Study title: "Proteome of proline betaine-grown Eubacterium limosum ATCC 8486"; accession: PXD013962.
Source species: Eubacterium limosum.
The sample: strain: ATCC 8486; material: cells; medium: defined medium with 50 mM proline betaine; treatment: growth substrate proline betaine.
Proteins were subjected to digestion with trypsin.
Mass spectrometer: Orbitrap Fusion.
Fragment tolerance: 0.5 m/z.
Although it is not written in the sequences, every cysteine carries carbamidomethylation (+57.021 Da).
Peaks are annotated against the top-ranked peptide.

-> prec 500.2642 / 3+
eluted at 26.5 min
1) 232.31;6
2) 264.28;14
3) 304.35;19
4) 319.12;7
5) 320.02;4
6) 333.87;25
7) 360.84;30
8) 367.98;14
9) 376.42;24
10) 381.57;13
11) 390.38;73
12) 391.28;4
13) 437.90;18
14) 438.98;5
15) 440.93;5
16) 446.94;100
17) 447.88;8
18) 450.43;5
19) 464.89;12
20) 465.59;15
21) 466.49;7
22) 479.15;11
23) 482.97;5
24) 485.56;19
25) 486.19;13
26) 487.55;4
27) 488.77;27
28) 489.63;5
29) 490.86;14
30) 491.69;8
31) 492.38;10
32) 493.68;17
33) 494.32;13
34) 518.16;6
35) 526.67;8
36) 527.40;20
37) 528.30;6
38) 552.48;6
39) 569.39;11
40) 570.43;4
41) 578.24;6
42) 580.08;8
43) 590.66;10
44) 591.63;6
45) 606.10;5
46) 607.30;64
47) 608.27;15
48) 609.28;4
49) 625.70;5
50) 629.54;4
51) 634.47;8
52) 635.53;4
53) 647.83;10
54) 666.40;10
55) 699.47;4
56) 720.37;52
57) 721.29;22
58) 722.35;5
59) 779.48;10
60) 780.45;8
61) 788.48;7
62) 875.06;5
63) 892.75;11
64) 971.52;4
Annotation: 232.31: y2, 304.35: y5++, 319.12: y3, 333.87: b6++, 360.84: y6++, 390.38: b7++, 437.90: b8-H2O++, 446.94: b8++, 465.59: y8++, 494.32: p-H2O+++, 526.67: b9++, 569.39: b5, 570.43: b5 iso1, 580.08: y10++, 607.30: y5, 608.27: y5 iso1, 629.54: y11++, 634.47: b11++, 666.40: b6, 720.37: y6, 721.29: y6 iso1, 779.48: b7, 892.75: b8
Best candidate: QLVNNPLICQSGR
Est. probability: 99%
Calculated monoisotopic mass: 1497.7722 Da
Error: -0.9 ppm
Explained intensity: 59%
Species: Eubacterium limosum
Measured neutral mass: 1497.771 Da
Order taken from the database: Q1-L2, G12-R13